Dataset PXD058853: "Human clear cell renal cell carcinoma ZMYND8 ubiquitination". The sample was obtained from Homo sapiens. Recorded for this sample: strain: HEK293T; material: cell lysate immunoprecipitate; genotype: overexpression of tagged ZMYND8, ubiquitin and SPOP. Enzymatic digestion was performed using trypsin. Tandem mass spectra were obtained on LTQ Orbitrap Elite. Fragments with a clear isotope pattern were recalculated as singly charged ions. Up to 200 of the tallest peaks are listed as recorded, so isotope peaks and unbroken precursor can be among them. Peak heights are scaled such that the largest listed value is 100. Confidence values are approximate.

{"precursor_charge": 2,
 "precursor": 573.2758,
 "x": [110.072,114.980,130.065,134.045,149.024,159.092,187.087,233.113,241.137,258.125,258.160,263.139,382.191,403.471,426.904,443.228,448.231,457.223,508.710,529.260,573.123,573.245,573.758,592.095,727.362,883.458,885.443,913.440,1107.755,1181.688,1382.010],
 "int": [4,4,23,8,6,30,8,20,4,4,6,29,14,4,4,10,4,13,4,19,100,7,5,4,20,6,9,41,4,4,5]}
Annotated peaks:
m/z 134.045: y1+
m/z 233.113: y2+
m/z 382.191: b3+
m/z 529.260: b4+
m/z 727.362: b6+
m/z 913.440: b7+
m/z 457.223: b7++
m/z 885.443: a7+
m/z 110.072: imm(H)
m/z 159.092: imm(W)
Candidates:
1) IMHFPTWVD [very high]
Molecular formula: C55H76N12O13S
Theoretical neutral mass: 1144.5376 Da
Bonds covered: 5 of 8
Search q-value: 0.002
Protein: ATP-dependent RNA helicase DDX1 (DDX1, Q92499)
Residues: 422-430
Organism: Homo sapiens
Cleavage: one end was not made by the enzyme